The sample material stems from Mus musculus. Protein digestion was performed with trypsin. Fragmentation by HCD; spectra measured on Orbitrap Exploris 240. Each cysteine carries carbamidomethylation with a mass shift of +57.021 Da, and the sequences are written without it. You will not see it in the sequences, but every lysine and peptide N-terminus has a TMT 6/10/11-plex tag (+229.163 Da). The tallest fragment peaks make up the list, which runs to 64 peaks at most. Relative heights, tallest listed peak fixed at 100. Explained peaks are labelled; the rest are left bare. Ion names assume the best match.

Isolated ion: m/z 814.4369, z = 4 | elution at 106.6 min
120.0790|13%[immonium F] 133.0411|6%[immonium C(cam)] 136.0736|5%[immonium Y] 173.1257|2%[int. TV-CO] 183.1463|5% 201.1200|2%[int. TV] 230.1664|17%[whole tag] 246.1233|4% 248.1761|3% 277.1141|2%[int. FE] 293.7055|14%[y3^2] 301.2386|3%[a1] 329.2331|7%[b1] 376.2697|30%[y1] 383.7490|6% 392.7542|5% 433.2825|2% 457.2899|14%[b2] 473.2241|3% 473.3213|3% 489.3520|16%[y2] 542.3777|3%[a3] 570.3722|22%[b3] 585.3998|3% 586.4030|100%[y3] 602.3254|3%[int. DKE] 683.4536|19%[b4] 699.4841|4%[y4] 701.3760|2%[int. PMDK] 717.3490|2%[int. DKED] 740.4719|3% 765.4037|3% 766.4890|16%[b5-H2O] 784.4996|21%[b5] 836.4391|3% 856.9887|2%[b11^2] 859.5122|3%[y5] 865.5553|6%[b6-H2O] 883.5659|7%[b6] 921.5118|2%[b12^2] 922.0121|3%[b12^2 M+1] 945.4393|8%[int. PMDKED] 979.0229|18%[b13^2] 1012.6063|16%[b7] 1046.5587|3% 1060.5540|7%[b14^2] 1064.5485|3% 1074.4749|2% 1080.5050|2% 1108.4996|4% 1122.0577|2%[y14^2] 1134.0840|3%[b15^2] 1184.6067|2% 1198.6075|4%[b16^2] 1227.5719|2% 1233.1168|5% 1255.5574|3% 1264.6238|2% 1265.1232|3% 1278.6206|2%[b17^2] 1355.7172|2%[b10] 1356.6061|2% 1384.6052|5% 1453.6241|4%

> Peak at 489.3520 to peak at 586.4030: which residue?
Here the gap is 97.0510, a match for proline (P) with its residue mass of 97.0528.

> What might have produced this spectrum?
VQLLTVEPMDKEDYFECIPLK
Confidence in the match: 0.99
Competing matches: none in contention

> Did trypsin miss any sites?
1, located after K11.

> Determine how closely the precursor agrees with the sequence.
The theoretical value, m/z 814.4470, yields a relative error of -12.3 ppm.

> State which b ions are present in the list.
b1, b2, b3, b4, b5, b6, b7, b10, b11, b12, b13, b14, b15, b16 and b17.